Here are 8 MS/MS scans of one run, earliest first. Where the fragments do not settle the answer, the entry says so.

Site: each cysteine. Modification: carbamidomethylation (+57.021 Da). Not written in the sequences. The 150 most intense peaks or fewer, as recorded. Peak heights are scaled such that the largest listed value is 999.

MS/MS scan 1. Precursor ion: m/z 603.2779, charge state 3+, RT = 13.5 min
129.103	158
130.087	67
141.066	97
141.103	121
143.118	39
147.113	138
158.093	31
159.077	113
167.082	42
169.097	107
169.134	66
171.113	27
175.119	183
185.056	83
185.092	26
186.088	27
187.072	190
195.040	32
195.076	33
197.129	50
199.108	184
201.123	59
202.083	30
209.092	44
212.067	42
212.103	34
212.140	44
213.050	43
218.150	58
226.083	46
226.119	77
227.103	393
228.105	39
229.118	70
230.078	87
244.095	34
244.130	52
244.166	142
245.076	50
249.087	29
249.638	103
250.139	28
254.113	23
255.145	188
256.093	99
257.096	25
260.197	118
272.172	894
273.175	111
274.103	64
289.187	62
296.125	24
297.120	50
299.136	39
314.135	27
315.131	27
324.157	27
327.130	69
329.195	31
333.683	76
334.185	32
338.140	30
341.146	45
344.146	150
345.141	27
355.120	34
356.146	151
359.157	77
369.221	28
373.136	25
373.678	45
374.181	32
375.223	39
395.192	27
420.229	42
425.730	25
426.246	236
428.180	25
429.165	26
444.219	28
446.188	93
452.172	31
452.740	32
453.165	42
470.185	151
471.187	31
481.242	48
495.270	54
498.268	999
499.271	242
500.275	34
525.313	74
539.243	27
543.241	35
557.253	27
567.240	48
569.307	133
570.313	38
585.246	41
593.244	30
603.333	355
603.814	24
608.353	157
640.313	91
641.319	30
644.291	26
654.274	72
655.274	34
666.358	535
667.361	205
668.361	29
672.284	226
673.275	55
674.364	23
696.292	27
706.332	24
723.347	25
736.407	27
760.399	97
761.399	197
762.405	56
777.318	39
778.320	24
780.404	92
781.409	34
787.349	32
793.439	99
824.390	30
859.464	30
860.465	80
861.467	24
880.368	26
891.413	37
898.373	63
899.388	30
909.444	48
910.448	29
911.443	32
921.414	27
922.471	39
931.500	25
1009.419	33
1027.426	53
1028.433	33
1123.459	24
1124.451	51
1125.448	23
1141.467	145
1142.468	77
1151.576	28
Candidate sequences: {"DKDSPEPEENPAPEPR via the M+1 peak": "99%"}
Share of listed intensity explained: 55%
Protein's organism: Felis catus
Assignments: 141.103 = int. PA-CO, 158.093 = y1-NH3, 167.082 = int. SP-H2O, 169.097 = int. PA, 175.119 = y1, 185.092 = int. SP, 212.103 = int. NP, 226.083 = int. EN-H2O, 226.119 = b2-H2O, 227.103 = b2-NH3, 228.105 = b2-NH3 M+1, 244.095 = int. EN, 244.130 = b2, 249.638 = y4^2+, 250.139 = y4^2+ M+1, 255.145 = y2-NH3, 272.172 = y2, 273.175 = y2 M+1, 296.125 = int. SPE-H2O, 314.135 = int. SPE, 324.157 = int. PEP, 333.683 = y6^2+, 334.185 = y6^2+ M+1, 341.146 = b3-H2O, 356.146 = int. EPE, 359.157 = b3, 373.136 = int. EEN, 395.192 = int. PAPE, 428.180 = b4-H2O, 429.165 = b4-NH3, 446.188 = b4, 470.185 = int. PEEN, 471.187 = int. PEEN M+1, 481.242 = y4-NH3, 498.268 = y4, 499.271 = y4 M+1, 500.275 = y4 M+2, 543.241 = b5, 567.240 = int. PEENP, 569.307 = y5, 570.313 = y5 M+1, 644.291 = a6, 654.274 = b6-H2O, 655.274 = b6-H2O M+1, 666.358 = y6, 667.361 = y6 M+1, 668.361 = y6 M+2, 672.284 = b6, 780.404 = y7, 781.409 = y7 M+1, 880.368 = b8-H2O, 898.373 = b8, 909.444 = y8, 910.448 = y8 M+1, 1009.419 = b9-H2O, 1027.426 = b9, 1028.433 = b9 M+1, 1123.459 = b10-H2O, 1141.467 = b10, 1142.468 = b10 M+1

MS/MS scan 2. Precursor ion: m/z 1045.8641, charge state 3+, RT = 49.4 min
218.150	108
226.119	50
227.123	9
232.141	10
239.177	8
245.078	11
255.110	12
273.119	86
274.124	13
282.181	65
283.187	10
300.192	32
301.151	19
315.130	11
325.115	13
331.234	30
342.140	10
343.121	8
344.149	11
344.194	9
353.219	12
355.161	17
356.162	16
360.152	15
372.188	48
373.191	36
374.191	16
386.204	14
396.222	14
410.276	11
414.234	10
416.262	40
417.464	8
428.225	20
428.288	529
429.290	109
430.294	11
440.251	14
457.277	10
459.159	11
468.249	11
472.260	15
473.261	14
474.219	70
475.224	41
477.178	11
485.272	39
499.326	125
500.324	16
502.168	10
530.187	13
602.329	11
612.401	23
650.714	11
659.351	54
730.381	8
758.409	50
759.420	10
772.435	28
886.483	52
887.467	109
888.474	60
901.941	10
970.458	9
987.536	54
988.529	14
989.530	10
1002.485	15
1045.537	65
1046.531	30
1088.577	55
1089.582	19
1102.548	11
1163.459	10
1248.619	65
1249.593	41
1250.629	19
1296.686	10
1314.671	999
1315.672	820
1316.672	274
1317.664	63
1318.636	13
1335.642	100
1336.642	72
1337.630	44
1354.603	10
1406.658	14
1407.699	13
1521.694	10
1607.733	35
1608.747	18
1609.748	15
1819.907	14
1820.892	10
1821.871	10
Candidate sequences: {"GFLSAEEKGM(ox)VNGLWGKVNVDEVGGEALGR via the M+1 peak": "65%", "GFLSAEEKGM(ox)VN(deam)GLWGKVNVDEVGGEALGR": "20%"}
The extra dalton could be deamidation or an isotope peak.
Protein's organism: Felis catus
Assignments, assuming the first: 232.141 = y2, 315.130 = int. GGEA, 344.149 = int. VDE, 416.262 = y4, 602.329 = y6, 659.351 = y7, 758.409 = y8, 887.467 = y9, 888.474 = y9 M+1, 901.941 = b17-H2O^2+, 1002.485 = y10, 1314.671 = y13, 1315.672 = y13 M+1, 1316.672 = y13 M+2, 1317.664 = y13 M+3, 1318.636 = b13-H2O

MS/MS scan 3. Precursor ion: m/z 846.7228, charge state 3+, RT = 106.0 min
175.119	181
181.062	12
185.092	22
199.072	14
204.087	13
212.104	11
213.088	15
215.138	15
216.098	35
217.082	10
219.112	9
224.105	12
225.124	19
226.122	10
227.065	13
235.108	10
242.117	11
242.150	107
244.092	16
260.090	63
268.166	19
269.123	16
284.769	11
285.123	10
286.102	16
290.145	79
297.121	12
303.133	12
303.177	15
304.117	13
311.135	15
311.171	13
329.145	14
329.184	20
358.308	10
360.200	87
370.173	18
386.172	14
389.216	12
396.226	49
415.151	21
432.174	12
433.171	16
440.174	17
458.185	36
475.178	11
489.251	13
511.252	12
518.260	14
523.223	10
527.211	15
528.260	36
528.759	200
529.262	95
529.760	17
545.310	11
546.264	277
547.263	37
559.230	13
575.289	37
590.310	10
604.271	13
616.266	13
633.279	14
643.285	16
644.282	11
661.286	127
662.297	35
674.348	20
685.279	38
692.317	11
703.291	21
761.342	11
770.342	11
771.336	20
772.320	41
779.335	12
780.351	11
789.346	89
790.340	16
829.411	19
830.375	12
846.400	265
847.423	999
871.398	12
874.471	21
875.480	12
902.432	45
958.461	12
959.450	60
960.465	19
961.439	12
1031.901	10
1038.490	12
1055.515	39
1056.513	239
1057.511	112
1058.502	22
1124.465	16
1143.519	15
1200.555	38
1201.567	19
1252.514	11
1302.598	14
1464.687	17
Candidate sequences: {"LQSTDFSPSGSETGSPGLQN(deam)GEGQR via the M+1 peak": "90%"}
Share of listed intensity explained: 50%
Protein's organism: Felis catus
Assignments: 175.119 = y1, 185.092 = int. SP, 199.072 = int. TD-H2O, 216.098 = int. QS, 217.082 = int. TD, 225.124 = b2-NH3, 235.108 = int. FS, 242.150 = b2, 244.092 = int. QN(deam), 268.166 = int. PGL, 286.102 = int. STD-H2O, 303.177 = y2, 304.117 = int. STD, 311.171 = b3-H2O, 329.145 = int. SPSG, 329.184 = b3, 360.200 = y3, 386.172 = y7-H2O^2+, 396.226 = int. PGLQ, 432.174 = int. QSTD, 458.185 = int. PSGSE, 489.251 = y4, 511.252 = int. PGLQN(deam), 528.260 = y5-H2O, 528.759 = y10^2+, 529.262 = y10^2+ M+1, 529.760 = y10^2+ M+2, 546.264 = y5, 547.263 = y5 M+1, 643.285 = y6-H2O, 661.286 = y6, 692.317 = b6, 761.342 = b7-H2O, 771.336 = y7-H2O, 772.320 = y7-NH3, 779.335 = y16-NH3^2+, 789.346 = y7, 871.398 = y18-NH3^2+, 902.432 = y8, 959.450 = y9, 1038.490 = y10-H2O, 1056.513 = y10, 1057.511 = y10 M+1, 1143.519 = y11, 1200.555 = y12, 1201.567 = y12 M+1

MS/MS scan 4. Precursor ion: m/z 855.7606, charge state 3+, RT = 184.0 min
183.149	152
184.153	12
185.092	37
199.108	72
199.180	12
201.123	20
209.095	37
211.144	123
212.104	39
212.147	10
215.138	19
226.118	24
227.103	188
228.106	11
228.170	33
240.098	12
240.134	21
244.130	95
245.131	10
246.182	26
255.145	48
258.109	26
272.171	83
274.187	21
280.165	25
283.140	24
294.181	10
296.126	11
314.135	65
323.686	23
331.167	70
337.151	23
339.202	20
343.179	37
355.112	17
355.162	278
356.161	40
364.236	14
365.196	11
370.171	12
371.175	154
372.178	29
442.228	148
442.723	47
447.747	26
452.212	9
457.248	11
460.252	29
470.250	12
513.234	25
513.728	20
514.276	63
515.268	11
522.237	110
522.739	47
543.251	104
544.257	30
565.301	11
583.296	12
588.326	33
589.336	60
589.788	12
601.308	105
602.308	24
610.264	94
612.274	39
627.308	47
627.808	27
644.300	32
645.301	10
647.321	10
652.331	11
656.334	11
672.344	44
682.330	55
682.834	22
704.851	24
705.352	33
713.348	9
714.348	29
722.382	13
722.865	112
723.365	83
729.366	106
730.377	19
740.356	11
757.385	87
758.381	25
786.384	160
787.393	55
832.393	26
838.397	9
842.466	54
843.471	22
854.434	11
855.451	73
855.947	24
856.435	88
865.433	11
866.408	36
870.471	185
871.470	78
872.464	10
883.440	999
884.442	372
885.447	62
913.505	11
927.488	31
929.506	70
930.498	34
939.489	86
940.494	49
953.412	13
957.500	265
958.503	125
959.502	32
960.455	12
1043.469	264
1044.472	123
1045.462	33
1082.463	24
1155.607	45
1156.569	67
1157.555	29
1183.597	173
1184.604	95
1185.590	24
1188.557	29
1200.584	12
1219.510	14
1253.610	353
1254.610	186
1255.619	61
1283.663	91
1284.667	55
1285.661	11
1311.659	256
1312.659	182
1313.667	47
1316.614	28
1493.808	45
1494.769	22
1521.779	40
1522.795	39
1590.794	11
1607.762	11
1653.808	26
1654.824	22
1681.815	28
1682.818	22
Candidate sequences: {"SSRPDTLLSPEQPLCPGGASGGQPR via the M+1 peak": "99%"}
Share of listed intensity explained: 81%
Protein's organism: Felis catus
Assignments: 183.149 = int. PL-CO, 184.153 = int. PL-CO M+1, 185.092 = int. SP, 199.108 = int. PE-CO, 201.123 = int. LS, 211.144 = int. PL, 212.104 = int. PGG, 212.147 = int. PL M+1, 215.138 = int. TL, 226.118 = int. QP, 227.103 = int. PE, 228.106 = int. PE M+1, 240.098 = int. EQ-H2O, 255.145 = y2-NH3, 258.109 = int. EQ, 272.171 = y2, 283.140 = int. GQP, 314.135 = b6-NH3^2+, 331.167 = b3, 337.151 = int. PEQ-H2O, 339.202 = int. QPL, 355.162 = int. PEQ, 356.161 = int. PEQ M+1, 370.171 = int. PGGAS, 371.175 = int. PLC, 372.178 = int. PLC M+1, 442.228 = y10^2+, 452.212 = int. PEQP, 457.248 = y4, 470.250 = b9-H2O^2+, 513.234 = y11-H2O^2+, 513.728 = y11-NH3^2+, 514.276 = y5, 522.237 = y11^2+, 522.739 = y11^2+ M+1, 543.251 = b5, 544.257 = b5 M+1, 565.301 = int. PEQPL, 583.296 = y6-H2O, 601.308 = y6, 602.308 = y6 M+1, 627.308 = y13^2+, 627.808 = y13^2+ M+1, 644.300 = b6, 645.301 = b6 M+1, 647.321 = b12-H2O^2+, 656.334 = b12^2+, 672.344 = y7, 682.330 = y14-H2O^2+, 682.834 = y14-H2O^2+ M+1, 704.851 = b13^2+, 705.352 = b13^2+ M+1, 729.366 = y8, 740.356 = b7-NH3, 757.385 = b7, 786.384 = y9, 787.393 = y9 M+1, 865.433 = y10-H2O, 866.408 = y10-NH3, 870.471 = b8, 871.470 = b8 M+1, 883.440 = y10, 884.442 = y10 M+1, 885.447 = y10 M+2, 929.506 = a9, 939.489 = b9-H2O, 940.494 = b9-H2O M+1, 957.500 = b9, 958.503 = b9 M+1, 959.502 = b9 M+2, 1043.469 = y11, 1044.472 = y11 M+1, 1155.607 = a11, 1156.569 = y12, 1183.597 = b11, 1184.604 = b11 M+1, 1253.610 = y13, 1254.610 = y13 M+1, 1255.619 = y13 M+2, 1283.663 = a12, 1284.667 = a12 M+1, 1285.661 = a12 M+2, 1311.659 = b12, 1312.659 = b12 M+1, 1313.667 = b12 M+2, 1493.808 = a14, 1521.779 = b14, 1522.795 = b14 M+1, 1607.762 = y16, 1681.815 = b15, 1682.818 = b15 M+1

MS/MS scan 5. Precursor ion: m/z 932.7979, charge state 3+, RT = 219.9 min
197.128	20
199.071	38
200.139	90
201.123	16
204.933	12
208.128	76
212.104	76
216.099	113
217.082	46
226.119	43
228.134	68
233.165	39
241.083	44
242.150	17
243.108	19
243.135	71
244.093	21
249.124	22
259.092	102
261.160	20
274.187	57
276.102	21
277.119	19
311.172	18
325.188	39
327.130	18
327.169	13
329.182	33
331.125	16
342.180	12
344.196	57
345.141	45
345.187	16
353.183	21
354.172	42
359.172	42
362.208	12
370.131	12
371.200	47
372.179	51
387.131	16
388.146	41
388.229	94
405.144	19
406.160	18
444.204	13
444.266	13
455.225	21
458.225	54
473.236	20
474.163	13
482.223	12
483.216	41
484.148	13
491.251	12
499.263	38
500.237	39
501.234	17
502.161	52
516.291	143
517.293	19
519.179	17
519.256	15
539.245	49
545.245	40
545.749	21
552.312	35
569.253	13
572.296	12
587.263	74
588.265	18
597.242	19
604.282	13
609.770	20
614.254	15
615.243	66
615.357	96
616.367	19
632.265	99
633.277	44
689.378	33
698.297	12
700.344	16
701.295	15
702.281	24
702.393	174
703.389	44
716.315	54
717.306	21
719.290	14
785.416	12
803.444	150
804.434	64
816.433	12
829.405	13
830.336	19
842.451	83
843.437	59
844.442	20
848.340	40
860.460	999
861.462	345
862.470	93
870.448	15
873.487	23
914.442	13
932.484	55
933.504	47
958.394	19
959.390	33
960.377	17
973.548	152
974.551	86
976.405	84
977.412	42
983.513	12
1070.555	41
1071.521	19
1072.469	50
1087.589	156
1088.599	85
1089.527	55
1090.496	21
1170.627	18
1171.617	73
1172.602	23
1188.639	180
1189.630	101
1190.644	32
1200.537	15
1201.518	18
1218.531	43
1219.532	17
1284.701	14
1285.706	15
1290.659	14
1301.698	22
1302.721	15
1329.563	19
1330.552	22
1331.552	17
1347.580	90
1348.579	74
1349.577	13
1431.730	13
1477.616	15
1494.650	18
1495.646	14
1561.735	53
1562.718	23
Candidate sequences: {"MGSENLSEQLEEFLTNIGTSVQNVR via the M+1 peak": "99%"}
Share of listed intensity explained: 75%
Protein's organism: Felis catus
Assignments: 199.071 = int. SE-H2O, 200.139 = int. NL-CO, 201.123 = int. LS, 216.099 = int. TN, 217.082 = int. SE, 228.134 = int. NL, 233.165 = int. FL-CO, 241.083 = int. EE-H2O, 242.150 = int. QL, 243.108 = int. QN, 243.135 = int. LE, 244.093 = int. EN, 249.124 = int. EF-CO, 259.092 = int. EE, 261.160 = int. FL, 274.187 = y2, 276.102 = b3, 277.119 = int. EF, 311.172 = int. LTN-H2O, 327.130 = int. SEQ-H2O, 329.182 = int. LTN, 331.125 = int. SEN, 342.180 = int. VQN, 344.196 = int. FLT-H2O, 345.141 = int. SEQ, 362.208 = int. FLT, 371.200 = y3-NH3, 372.179 = int. LEE, 387.131 = b4-H2O, 388.146 = int. GSEN, 388.229 = y3, 405.144 = b4, 406.160 = int. EEF, 458.225 = int. LSEQ, 491.251 = int. EFLT, 499.263 = y4-NH3, 500.237 = int. EQLE, 502.161 = b5-NH3, 516.291 = y4, 517.293 = y4 M+1, 519.179 = b5, 614.254 = b6-H2O, 615.243 = b6-NH3, 615.357 = y5, 632.265 = b6, 701.295 = b7-H2O, 702.281 = b7-NH3, 702.393 = y6, 719.290 = b7, 785.416 = y7-H2O, 803.444 = y7, 830.336 = b8-H2O, 842.451 = y8-H2O, 843.437 = y8-NH3, 844.442 = y8-NH3 M+1, 848.340 = b8, 860.460 = y8, 861.462 = y8 M+1, 862.470 = y8 M+2, 958.394 = b9-H2O, 959.390 = b9-NH3, 973.548 = y9, 974.551 = y9 M+1, 976.405 = b9, 977.412 = b9 M+1, 1070.555 = y10-NH3, 1072.469 = b10-NH3, 1087.589 = y10, 1088.599 = y10 M+1, 1170.627 = y11-H2O, 1171.617 = y11-NH3, 1188.639 = y11, 1200.537 = b11-H2O, 1201.518 = b11-NH3, 1218.531 = b11, 1219.532 = b11 M+1, 1284.701 = y12-NH3, 1285.706 = y12-NH3 M+1, 1301.698 = y12, 1329.563 = b12-H2O, 1330.552 = b12-NH3, 1331.552 = b12-NH3 M+1, 1347.580 = b12, 1348.579 = b12 M+1, 1349.577 = b12 M+2, 1477.616 = b13-NH3, 1494.650 = b13, 1495.646 = b13 M+1

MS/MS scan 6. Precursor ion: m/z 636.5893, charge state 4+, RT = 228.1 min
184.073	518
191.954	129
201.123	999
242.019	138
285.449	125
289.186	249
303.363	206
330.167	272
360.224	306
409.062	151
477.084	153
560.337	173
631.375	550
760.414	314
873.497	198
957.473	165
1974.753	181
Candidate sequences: {"SLEADLEDLKDQIAQLEASLAAAK via the M+1 peak": "85%"}
Share of listed intensity explained: 63%
Protein's organism: Felis catus
Assignments: 201.123 = b2, 289.186 = y3, 330.167 = b3, 360.224 = y4, 560.337 = y6, 631.375 = y7, 760.414 = y8, 873.497 = y9

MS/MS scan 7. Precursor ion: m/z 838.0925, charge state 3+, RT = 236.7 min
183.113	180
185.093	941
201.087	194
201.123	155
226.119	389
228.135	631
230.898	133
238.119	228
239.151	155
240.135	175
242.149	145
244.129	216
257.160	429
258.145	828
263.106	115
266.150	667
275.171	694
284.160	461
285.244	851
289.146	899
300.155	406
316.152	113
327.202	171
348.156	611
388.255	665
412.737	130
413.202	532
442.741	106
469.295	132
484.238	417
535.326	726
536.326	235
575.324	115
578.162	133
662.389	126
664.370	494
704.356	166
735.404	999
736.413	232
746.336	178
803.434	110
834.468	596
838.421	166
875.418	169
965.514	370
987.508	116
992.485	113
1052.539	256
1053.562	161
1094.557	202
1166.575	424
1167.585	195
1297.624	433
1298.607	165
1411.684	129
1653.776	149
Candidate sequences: {"GVAPSVEAFDKLMNSMVAEFLQK via the M+1 peak": "75%"}
Assignments: 228.135 = b3, 257.160 = y2-H2O, 258.145 = y2-NH3, 266.150 = int. PSV-H2O, 275.171 = y2, 284.160 = int. PSV, 300.155 = int. VEA, 316.152 = int. SVE, 348.156 = int. EAF, 388.255 = y3, 413.202 = int. PSVE, 484.238 = int. PSVEA, 535.326 = y4, 536.326 = y4 M+1, 664.370 = y5, 735.404 = y6, 736.413 = y6 M+1, 834.468 = y7, 965.514 = y8, 992.485 = y17-NH3^2+, 1052.539 = y9, 1166.575 = y10, 1167.585 = y10 M+1, 1297.624 = y11

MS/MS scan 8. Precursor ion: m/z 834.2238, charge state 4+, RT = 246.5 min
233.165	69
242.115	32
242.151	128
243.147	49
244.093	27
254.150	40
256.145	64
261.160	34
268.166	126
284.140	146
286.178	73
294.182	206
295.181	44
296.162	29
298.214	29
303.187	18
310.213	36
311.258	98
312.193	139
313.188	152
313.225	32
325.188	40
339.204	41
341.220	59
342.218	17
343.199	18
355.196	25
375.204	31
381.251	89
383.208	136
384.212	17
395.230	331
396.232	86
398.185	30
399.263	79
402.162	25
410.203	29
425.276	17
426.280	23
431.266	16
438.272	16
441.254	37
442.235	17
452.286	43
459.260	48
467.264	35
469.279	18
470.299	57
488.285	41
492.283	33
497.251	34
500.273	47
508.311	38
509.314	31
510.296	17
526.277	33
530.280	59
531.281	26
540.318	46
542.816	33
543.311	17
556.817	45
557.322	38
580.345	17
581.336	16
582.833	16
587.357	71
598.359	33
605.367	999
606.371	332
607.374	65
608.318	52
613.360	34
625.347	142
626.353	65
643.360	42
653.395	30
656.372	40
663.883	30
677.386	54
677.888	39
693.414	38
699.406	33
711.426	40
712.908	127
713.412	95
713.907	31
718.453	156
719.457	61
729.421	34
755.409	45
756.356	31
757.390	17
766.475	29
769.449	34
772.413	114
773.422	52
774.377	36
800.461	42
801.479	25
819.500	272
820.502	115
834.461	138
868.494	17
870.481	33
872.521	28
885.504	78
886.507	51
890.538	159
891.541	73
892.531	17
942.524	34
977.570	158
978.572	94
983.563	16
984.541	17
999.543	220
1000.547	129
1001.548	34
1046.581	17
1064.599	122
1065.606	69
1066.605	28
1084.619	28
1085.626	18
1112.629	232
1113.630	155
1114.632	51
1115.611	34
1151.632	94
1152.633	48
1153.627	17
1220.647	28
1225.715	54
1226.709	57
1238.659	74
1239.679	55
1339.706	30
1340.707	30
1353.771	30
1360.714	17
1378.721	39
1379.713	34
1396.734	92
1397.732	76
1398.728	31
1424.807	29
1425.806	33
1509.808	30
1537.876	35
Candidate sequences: {"KNPWVFIGGLLQALITALGTSSSSATLPITFK via the M+2 peak": "99%"}
Share of listed intensity explained: 80%
Protein's organism: Felis catus
Assignments: 233.165 = int. FI-CO, 242.151 = int. LQ, 243.147 = b2, 256.145 = int. PW-CO, 261.160 = int. FI, 268.166 = int. ITA-H2O, 284.140 = int. PW, 286.178 = int. ITA, 294.182 = y2, 298.214 = int. ALI, 303.187 = y5^2+, 312.193 = int. TLP, 313.188 = int. LQA, 341.220 = int. IGGL, 343.199 = int. TALG, 375.204 = int. FIGG, 383.208 = int. PWV, 384.212 = int. PWV M+1, 395.230 = y3, 396.232 = y3 M+1, 398.185 = int. NPW, 399.263 = int. ALIT, 425.276 = int. TLPI, 459.260 = int. PITF, 497.251 = int. NPWV, 500.273 = b9^2+, 508.311 = y4, 509.314 = y4 M+1, 526.277 = b4, 530.280 = int. PWVF, 531.281 = int. PWVF M+1, 556.817 = b10^2+, 557.322 = b10^2+ M+1, 587.357 = y5-H2O, 605.367 = y5, 606.371 = y5 M+1, 607.374 = y5 M+2, 608.318 = b5-NH3, 613.360 = b11^2+, 625.347 = b5, 626.353 = b5 M+1, 643.360 = int. PWVFI, 677.386 = b12^2+, 677.888 = b12^2+ M+1, 712.908 = b13^2+, 713.412 = b13^2+ M+1, 718.453 = y6, 719.457 = y6 M+1, 755.409 = y15^2+, 769.449 = b14^2+, 772.413 = b6, 773.422 = b6 M+1, 819.500 = y7, 820.502 = y7 M+1, 872.521 = y8-H2O, 885.504 = b7, 886.507 = b7 M+1, 890.538 = y8, 891.541 = y8 M+1, 942.524 = b8, 977.570 = y9, 978.572 = y9 M+1, 999.543 = b9, 1000.547 = b9 M+1, 1001.548 = b9 M+2, 1046.581 = y10-H2O, 1064.599 = y10, 1065.606 = y10 M+1, 1066.605 = y10 M+2, 1112.629 = b10, 1113.630 = b10 M+1, 1114.632 = b10 M+2, 1151.632 = y11, 1152.633 = y11 M+1, 1153.627 = y11 M+2, 1220.647 = y12-H2O, 1225.715 = b11, 1226.709 = b11 M+1, 1238.659 = y12, 1339.706 = y13, 1340.707 = y13 M+1, 1353.771 = b12, 1378.721 = y14-H2O, 1379.713 = y14-H2O M+1, 1396.734 = y14, 1397.732 = y14 M+1, 1398.728 = y14 M+2, 1424.807 = b13, 1425.806 = b13 M+1, 1509.808 = y15, 1537.876 = b14

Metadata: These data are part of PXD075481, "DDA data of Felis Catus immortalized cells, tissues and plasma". This sample is of Felis catus origin. Recorded for this sample: material: brain tissue; health: healthy. Proteolysis: trypsin. The peptide ions were fragmented by HCD; the mass spectrometer was Q Exactive HF.